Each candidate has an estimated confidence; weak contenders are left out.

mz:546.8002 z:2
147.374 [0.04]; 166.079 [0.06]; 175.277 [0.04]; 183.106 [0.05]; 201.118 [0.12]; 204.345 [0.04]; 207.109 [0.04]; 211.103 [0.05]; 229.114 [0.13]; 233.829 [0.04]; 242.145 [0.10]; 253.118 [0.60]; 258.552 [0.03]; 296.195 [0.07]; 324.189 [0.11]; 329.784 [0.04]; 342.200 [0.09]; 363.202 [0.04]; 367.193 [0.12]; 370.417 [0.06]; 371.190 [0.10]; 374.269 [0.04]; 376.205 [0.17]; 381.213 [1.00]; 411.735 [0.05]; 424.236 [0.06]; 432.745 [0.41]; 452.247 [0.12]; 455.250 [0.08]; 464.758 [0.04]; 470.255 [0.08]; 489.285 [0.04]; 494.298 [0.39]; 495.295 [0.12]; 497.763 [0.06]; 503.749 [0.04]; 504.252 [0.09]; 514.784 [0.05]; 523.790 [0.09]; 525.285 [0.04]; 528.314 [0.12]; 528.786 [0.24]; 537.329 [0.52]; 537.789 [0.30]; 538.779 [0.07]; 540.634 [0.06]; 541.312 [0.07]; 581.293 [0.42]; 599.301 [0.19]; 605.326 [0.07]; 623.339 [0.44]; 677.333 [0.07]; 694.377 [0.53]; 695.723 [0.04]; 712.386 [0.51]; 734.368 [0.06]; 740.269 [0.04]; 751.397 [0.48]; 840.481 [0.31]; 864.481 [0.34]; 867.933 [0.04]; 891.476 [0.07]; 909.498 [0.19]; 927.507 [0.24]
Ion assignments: 381.213 [y3+] | 253.118 [y2+] | 694.377 [b6-H2O+] | 712.386 [b6+] | 751.397 [y6+] | 623.339 [y5+] | 581.293 [b5-H2O+] | 432.745 [y7++] | 494.298 [y4+] | 864.481 [y7+] | 840.481 [b7+] | 537.789 [p-H2O++] | 927.507 [b8+] | 909.498 [b8-H2O+] | 599.301 [b5+] | 376.205 [y6++] | 229.114 [b2+] | 452.247 [b4-H2O+] | 367.193 [y6-H2O++] | 324.189 [b3-H2O+] | 371.190 [int IQE] | 342.200 [b3+] | 455.250 [b8-H2O++] | 470.255 [b4+] | 605.326 [y5-H2O+] | 424.236 [y7-NH3++] | 734.368 [y6-NH3+] | 411.735 [b7-H2O++] | 363.202 [y3-H2O+]
Leading candidate: EVIQEIKSF
Posterior probability: 99%
Chemical formula: C50H81N11O16 | Calculated mass: 1091.5863 Da | Error: -0.4 ppm | Explained intensity: 74% | Protein: RNA-binding protein RO60 (RO60, P10155) | Species: Homo sapiens | Stretches of unproven order: E1-V2

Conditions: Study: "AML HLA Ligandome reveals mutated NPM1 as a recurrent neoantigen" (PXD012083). In terms of species, the sample is from Homo sapiens. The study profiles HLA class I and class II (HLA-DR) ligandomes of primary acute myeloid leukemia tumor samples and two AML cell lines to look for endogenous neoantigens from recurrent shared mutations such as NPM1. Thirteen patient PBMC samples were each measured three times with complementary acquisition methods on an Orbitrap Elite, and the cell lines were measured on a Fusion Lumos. Experimental condition: material: peripheral blood mononuclear cells; clinical group: acute myeloid leukemia; extract: HLA-bound peptides (immunoprecipitation). The workflow contained no protease digestion step. Precursors were fragmented using CID.